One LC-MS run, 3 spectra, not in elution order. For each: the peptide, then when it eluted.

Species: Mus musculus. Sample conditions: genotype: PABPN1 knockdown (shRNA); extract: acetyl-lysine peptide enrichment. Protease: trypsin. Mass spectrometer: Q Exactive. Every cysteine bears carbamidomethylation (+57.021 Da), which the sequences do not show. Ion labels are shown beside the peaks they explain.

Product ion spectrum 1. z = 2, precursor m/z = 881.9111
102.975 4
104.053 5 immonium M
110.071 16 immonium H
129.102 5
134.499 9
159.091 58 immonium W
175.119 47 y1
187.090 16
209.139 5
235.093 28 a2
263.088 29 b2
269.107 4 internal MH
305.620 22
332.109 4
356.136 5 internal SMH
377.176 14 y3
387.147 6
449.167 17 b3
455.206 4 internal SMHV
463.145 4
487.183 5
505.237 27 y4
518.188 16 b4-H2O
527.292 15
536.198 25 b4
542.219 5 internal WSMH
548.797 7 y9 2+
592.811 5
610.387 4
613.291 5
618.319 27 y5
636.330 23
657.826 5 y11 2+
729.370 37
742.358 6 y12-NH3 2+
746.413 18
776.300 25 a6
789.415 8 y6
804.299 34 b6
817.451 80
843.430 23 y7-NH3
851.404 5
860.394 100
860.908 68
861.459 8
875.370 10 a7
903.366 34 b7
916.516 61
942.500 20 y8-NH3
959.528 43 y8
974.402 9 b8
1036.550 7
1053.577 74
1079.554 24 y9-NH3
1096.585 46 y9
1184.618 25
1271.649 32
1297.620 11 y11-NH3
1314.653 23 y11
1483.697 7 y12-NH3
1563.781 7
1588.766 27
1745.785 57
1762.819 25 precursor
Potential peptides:
  MMWSMHVAK[+43.0058]IQSDR, 0.90
tR = 59.9 min

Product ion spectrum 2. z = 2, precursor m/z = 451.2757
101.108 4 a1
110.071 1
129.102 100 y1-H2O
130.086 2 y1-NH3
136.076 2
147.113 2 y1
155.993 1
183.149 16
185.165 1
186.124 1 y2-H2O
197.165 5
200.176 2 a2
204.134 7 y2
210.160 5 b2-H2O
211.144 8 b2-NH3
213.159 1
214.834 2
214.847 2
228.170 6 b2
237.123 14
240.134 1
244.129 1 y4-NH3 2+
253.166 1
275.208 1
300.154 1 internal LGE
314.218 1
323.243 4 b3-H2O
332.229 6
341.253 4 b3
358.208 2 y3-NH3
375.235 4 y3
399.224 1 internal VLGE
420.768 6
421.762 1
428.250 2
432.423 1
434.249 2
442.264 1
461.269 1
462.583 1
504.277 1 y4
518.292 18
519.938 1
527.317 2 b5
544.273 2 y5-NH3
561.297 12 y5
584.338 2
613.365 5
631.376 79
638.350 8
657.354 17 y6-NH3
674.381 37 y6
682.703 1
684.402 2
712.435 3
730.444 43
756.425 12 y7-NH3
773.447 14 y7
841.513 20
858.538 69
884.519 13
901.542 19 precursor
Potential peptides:
  KVLGEK[+43.0058]GK, 0.90
tR = 29.6 min

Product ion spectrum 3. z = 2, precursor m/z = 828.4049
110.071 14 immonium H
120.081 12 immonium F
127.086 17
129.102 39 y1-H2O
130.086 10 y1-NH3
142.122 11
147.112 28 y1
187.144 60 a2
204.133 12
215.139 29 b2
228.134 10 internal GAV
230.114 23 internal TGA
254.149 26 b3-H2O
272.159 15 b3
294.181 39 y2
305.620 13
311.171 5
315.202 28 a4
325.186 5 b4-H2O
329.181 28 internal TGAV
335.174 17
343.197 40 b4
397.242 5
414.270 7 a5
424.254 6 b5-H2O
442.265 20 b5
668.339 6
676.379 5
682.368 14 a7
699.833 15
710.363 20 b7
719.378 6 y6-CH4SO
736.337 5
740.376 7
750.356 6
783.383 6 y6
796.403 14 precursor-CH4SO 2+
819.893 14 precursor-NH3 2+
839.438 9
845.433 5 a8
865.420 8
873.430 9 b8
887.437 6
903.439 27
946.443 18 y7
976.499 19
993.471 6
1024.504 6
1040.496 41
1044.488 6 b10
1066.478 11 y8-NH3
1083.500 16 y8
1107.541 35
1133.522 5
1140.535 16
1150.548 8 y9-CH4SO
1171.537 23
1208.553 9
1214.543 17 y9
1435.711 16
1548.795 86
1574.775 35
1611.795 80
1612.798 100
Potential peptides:
  LTGAVMHYGNM[+15.9949]K[+43.0058]FK, 0.90
tR = 51.9 min